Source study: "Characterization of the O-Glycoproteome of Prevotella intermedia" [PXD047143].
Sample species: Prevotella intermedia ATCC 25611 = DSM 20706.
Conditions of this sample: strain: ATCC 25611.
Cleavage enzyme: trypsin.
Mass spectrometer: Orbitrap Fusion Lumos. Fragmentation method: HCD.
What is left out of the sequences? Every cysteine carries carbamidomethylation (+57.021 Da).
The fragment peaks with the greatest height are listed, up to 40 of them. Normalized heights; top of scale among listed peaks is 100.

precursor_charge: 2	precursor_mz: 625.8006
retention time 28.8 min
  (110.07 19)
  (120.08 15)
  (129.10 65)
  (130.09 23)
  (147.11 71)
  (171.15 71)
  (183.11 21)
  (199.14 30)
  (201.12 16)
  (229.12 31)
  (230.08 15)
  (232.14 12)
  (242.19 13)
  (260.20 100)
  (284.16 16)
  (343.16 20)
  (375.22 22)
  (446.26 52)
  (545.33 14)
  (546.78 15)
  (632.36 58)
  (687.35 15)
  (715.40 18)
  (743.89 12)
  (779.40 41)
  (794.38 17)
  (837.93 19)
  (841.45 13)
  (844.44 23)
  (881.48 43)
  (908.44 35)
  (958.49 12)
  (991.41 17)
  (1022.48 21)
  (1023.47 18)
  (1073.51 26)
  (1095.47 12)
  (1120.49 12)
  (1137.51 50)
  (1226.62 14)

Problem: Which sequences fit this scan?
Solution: LDNEM[Oxidation]SVADLK 99%

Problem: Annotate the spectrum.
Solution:
147.11,y1
260.20,y2
375.22,y3
446.26,y4
545.33,y5
632.36,y6
779.40,y7
908.44,y8
1022.48,y9
1137.51,y10
229.12,b2
343.16,b3
991.41,b9
129.10,y1-H2O
130.09,y1-NH3
242.19,y2-H2O
715.40,y7-CH4SO
844.44,y8-CH4SO
958.49,y9-CH4SO
1073.51,y10-CH4SO
1120.49,y10-NH3
201.12,a2
230.08,int(DN)

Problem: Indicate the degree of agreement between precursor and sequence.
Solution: Theory gives m/z 625.8003; the error is then +0.5 ppm.

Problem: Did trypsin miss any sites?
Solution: Missed cleavages: none.